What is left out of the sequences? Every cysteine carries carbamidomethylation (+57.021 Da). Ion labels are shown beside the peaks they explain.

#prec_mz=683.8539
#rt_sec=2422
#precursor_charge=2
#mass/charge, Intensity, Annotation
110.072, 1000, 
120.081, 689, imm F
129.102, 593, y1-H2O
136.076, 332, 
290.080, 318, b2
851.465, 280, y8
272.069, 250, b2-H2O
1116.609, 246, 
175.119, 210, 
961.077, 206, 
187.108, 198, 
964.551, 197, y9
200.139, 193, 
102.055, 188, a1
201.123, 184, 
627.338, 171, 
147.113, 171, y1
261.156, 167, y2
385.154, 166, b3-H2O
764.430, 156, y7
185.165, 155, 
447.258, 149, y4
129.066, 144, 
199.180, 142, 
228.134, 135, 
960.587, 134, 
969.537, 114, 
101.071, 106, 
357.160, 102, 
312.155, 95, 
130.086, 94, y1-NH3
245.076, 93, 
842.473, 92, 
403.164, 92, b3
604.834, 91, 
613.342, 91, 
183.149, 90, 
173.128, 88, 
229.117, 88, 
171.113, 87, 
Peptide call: ECILSGFLSVNK 0.99
Formula: C60H99N15O19S | Calculated monoisotopic mass: 1365.6962 Da | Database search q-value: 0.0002 | Order taken from the database: E1-C2, G6-L8, S9-V10

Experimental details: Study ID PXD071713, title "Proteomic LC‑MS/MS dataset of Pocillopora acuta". Sample organism: Pocillopora acuta. Sample conditions: material: whole larvae (pool of 10); time: stage 4 settler. enzyme=trypsin. Acquisition details: instrument Q Exactive HF, fragmentation HCD.